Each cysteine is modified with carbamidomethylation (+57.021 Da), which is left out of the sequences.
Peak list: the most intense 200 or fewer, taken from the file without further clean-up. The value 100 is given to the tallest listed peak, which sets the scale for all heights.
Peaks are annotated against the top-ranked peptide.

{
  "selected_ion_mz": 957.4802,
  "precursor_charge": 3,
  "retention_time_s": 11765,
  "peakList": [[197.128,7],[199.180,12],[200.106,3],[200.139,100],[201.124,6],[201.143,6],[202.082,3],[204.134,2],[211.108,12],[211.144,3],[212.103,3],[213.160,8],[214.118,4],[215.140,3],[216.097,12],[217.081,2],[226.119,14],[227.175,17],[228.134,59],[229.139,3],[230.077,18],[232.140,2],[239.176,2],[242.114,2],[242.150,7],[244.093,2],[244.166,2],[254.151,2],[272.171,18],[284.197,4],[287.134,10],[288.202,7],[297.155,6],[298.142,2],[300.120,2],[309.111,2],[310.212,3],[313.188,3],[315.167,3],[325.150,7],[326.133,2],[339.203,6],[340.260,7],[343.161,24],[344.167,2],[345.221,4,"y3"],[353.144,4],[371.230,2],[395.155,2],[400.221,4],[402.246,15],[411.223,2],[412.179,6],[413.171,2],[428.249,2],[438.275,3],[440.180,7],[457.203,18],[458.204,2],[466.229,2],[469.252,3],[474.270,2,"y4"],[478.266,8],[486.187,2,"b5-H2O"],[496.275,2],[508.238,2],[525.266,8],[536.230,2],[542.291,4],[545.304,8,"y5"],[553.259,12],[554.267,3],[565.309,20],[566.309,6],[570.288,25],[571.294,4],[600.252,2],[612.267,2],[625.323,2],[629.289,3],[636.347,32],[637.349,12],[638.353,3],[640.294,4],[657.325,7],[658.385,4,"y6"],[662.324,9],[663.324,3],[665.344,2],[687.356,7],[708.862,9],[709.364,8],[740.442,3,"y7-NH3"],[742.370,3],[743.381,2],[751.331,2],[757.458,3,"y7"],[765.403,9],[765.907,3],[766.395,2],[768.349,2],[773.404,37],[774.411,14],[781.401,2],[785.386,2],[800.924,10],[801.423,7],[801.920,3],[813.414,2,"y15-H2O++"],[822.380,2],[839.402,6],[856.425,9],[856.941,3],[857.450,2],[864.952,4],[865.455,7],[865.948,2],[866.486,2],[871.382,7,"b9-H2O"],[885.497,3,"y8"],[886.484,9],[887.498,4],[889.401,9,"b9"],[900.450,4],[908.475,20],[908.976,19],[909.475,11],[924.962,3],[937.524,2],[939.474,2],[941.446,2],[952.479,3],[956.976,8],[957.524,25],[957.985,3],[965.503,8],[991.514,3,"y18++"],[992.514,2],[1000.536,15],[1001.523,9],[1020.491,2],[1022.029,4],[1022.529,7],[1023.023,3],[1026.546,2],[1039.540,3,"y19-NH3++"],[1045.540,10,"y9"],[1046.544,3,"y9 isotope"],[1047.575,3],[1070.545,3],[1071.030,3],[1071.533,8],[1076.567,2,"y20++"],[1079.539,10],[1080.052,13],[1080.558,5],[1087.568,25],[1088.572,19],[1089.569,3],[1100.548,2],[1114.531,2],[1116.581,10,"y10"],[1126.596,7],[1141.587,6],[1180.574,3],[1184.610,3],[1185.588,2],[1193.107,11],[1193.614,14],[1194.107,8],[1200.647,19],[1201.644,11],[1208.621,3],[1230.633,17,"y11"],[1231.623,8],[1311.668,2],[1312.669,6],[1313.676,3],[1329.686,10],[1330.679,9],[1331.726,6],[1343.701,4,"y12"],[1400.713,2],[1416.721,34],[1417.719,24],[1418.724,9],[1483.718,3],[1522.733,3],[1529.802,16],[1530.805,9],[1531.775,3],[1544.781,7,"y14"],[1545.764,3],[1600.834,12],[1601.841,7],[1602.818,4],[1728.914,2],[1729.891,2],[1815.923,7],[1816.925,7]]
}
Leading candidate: EGTDTSQGIPQLVSNINACQVIAEAVR [very likely]
PTMs: only the fixed ones | Formula: C119H200N36O44S | Theoretical neutral mass: 2869.4240 Da | Precursor error: -1.8 ppm | Backbone bonds with an ion: 13 of 26 | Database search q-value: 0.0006 | Neutral mass: 2869.419 Da

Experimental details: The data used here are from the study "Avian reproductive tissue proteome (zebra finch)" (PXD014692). Organism: Taeniopygia guttata. Conditions of this sample: run type: fraction series; extract: RIPA buffer protein extract, SDS-PAGE in-gel tryptic digest. The protease here was trypsin. Instrument: Q Exactive, HCD.